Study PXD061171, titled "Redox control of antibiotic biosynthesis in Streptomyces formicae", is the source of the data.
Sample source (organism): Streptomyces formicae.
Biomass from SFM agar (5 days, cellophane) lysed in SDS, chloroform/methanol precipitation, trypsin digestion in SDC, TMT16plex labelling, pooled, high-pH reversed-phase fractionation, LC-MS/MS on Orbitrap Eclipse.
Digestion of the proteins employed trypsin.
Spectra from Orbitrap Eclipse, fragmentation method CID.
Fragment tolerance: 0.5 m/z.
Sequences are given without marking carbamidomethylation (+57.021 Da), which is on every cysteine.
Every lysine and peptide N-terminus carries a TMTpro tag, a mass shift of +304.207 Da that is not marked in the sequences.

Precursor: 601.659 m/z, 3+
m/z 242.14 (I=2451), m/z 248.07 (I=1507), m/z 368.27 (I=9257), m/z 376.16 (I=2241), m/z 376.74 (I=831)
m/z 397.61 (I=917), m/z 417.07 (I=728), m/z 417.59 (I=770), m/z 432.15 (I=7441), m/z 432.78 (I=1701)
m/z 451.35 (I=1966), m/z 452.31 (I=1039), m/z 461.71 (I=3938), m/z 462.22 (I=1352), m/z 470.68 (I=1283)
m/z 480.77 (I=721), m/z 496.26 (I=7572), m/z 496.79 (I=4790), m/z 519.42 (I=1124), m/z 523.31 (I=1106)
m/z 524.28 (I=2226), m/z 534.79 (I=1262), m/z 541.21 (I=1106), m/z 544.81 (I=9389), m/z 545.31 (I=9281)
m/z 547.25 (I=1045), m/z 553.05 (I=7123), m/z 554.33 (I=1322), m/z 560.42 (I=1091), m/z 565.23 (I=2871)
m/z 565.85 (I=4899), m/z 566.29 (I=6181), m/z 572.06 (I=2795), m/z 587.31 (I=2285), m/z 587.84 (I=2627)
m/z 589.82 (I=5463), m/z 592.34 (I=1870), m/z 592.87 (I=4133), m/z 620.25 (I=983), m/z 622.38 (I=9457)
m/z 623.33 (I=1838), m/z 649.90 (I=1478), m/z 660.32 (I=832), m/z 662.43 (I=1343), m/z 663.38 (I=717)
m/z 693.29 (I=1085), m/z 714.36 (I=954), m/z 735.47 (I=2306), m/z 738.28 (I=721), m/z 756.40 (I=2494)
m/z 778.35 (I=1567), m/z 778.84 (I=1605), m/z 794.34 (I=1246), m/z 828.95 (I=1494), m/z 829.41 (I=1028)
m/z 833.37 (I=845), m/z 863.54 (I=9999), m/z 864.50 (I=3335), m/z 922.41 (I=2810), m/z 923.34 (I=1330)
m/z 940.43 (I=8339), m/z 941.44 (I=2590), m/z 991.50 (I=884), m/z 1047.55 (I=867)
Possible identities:
1) FAVLQPSPPGEQTGA [0.99]
Mods: only the fixed ones
Calculated monoisotopic mass: 1801.9535 Da
Intensity explained: 30%
Backbone bonds with an ion: 10 of 14
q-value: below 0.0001
Source protein: Putative hydroxylase (KY5_7069, A0A291QKN3)
Position in protein: 251-265
Taxon: Streptomyces formicae
Residues the ladder does not order: F1-A2, P8-G10, G14-A15
Ion assignments: b5 = 863.54 | b3 = 622.38 | y10 = 940.43 | b5 13C = 864.50 | y10 13C = 941.44 | y8 = 756.40 | b4 = 735.47 | y4 = 376.16 | b7^2+ = 524.28 | b3 13C = 623.33 | b12^2+ = 778.35 | y3 = 248.07 | b13^2+ = 828.95 | b10^2+ = 649.90 | b2 = 523.31 | b11^2+ = 714.36 | b7 = 1047.55 | b6^2+ = 480.77 | y8-H2O = 738.28